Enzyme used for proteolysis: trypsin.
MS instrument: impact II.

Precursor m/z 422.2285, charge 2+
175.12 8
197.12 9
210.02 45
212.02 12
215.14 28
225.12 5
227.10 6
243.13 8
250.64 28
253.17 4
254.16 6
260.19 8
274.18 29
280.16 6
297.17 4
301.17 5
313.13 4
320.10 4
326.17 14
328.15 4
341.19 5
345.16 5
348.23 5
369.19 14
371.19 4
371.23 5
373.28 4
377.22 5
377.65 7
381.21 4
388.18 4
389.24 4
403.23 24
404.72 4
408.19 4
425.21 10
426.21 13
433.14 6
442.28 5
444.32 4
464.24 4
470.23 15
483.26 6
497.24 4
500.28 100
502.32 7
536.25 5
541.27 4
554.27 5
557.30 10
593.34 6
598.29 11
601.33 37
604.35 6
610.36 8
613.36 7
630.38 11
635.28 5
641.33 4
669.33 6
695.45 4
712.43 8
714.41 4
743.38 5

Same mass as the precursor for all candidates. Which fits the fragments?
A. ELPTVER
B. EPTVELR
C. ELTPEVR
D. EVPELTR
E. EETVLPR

C - ELTPEVR.

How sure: 99%
Fragment ions:
ion	m/z
y1 +R	175.12
y2 +V	274.18
y3 +E	403.23
y4 +P	500.28
y4^2+	250.64
y5 +T	601.33
y5^2+	301.17
y6 +L	714.41
b2 +EL	243.13
b6	669.33
y4-NH3	483.26
b2-H2O	225.12
b3-H2O	326.17
a2	215.14
int(PE)	227.10
int(TPE)	328.15